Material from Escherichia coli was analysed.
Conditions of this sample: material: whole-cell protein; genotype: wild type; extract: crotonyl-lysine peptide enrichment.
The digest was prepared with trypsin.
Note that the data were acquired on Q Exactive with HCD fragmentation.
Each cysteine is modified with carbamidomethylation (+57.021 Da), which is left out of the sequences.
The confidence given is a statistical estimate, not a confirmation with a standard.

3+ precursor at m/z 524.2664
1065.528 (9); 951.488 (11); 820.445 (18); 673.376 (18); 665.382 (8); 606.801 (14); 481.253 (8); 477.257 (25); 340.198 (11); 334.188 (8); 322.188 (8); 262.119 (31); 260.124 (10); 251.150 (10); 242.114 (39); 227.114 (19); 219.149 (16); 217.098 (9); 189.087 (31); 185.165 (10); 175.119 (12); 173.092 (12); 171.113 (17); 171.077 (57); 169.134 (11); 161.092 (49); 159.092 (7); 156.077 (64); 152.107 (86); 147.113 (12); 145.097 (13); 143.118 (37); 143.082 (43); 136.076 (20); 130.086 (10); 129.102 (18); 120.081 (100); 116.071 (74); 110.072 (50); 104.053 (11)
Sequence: STAVFNMFK[Crotonyl]HLAH
ID confidence: 0.90
Mods: crotonylation on K9; Calculated monoisotopic mass: 1569.7762 Da; Precursor mass error: +0.7 ppm; Share of listed intensity explained: 67%; Backbone bonds with an ion: 11 of 12; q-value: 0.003; Protein match: Protein YciN (yciN, P0AB63); Protein positions: 61-73; Observed mass: 1569.777 Da; Stretches of unproven order: S1-T2
Ion assignments:
| m/z | ion |
|---|---|
| 156.077 | y1 |
| 227.114 | y2 |
| 340.198 | y3 |
| 477.257 | y4 |
| 673.376 | y5 |
| 820.445 | y6 |
| 951.488 | y7 |
| 1065.528 | y8 |
| 606.801 | y9^2+ |
| 189.087 | b2 |
| 260.124 | b3 |
| 322.188 | y3-H2O |
| 171.077 | b2-H2O |
| 242.114 | b3-H2O |
| 161.092 | a2 |
| 143.118 | int(AV-CO) |
| 145.097 | int(TA-CO) |
| 171.113 | int(AV) |
| 173.092 | int(TA) |
| 251.150 | int(HL) |
| 262.119 | int(FN) |
| 334.188 | int(K[Crotonyl]H) |
| 481.253 | int(FK[Crotonyl]H) |
| 104.053 | Imm-M |
| 110.072 | Imm-H |
| 120.081 | Imm-F |